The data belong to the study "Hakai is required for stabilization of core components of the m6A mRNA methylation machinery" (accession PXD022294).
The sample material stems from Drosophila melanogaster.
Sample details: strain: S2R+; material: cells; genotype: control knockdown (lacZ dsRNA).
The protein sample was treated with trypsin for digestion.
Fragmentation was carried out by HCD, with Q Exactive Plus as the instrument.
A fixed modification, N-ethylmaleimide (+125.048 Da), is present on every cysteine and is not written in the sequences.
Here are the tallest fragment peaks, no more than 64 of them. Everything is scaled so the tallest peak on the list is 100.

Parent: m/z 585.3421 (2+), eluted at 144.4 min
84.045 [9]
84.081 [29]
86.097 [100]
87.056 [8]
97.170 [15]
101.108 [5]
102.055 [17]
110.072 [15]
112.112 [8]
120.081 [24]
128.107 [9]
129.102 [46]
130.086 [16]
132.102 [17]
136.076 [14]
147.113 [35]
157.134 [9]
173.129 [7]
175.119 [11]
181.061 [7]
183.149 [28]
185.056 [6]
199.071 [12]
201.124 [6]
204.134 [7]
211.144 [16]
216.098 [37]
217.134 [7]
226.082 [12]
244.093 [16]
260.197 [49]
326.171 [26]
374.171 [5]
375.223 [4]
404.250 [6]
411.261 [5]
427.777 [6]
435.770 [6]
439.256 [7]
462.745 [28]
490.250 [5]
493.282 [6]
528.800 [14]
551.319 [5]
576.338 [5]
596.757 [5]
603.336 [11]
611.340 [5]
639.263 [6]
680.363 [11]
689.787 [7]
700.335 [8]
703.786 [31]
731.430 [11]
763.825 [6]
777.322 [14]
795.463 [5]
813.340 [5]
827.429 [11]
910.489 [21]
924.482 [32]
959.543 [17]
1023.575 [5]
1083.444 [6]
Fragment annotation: 86.097 is imm. L/I; 260.197 is y2; 129.102 is y1-H2O; 147.113 is y1; 84.081 is imm. K-NH3; 183.149 is a2; 326.171 is b3; 910.489 is b8; 959.543 is y8; 130.086 is y1-NH3; 211.144 is b2; 731.430 is y6; 603.336 is y5; 112.112 is a1; 439.256 is b4; 411.261 is a4; 1023.575 is b9; 490.250 is y4; 576.338 is precursor-H2O(2+); 795.463 is b7; 101.108 is imm. K; 375.223 is y3
Best match: (+26.02)-LADLKLDDLK
Match confidence: 0.50
Also possible: other [0.50]
Precursor neutral mass: 1168.670 Da